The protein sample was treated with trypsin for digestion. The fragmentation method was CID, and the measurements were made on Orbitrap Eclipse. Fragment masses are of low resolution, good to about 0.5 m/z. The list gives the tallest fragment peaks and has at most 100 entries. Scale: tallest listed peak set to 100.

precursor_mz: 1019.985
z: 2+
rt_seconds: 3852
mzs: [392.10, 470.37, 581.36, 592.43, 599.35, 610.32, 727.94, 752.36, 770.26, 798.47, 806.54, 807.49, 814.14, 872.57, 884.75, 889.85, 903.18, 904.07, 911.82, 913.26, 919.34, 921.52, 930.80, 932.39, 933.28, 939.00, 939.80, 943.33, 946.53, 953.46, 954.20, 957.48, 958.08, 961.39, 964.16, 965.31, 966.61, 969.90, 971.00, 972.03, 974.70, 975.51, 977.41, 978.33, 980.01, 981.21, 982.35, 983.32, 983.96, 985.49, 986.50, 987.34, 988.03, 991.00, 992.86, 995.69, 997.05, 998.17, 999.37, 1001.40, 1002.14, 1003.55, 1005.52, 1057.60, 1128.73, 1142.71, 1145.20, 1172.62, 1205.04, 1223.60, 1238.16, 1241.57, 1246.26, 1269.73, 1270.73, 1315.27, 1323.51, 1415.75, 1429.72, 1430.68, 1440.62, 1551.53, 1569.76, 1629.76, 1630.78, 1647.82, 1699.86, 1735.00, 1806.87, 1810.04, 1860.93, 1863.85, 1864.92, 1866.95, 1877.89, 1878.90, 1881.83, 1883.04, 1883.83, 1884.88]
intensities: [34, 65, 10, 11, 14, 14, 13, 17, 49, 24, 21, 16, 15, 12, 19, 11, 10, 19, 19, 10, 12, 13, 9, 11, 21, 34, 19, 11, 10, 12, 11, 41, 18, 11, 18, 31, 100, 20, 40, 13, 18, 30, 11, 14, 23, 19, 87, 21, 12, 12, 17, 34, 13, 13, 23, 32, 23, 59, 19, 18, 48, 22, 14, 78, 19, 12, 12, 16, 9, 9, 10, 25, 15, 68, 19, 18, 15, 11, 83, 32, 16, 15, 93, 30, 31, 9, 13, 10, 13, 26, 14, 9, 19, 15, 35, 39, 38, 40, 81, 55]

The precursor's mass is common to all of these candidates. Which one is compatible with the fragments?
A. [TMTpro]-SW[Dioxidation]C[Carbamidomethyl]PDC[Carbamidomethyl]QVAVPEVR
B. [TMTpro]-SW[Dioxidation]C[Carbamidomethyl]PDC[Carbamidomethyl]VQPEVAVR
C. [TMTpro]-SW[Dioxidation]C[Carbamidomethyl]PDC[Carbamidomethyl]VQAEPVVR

Option C.

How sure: 0.90
Peaks accounted for: b1 392.10 | y4 470.37 | y5-H2O 581.36 | b2-H2O 592.43 | y5 599.35 | b2 610.32 | b3-H2O 752.36 | b3 770.26 | y7 798.47 | b5 982.35 | b5 iso1 983.32 | y9 1057.60 | b6 1142.71 | y10 1172.62 | b7-H2O 1223.60 | b7 1241.57 | y11 1269.73 | y11 iso1 1270.73 | y12 1429.72 | y12 iso1 1430.68 | b9 1440.62 | b10 1569.76 | y13-H2O 1629.76 | y13-H2O iso1 1630.78 | y13 1647.82 | b13 1864.92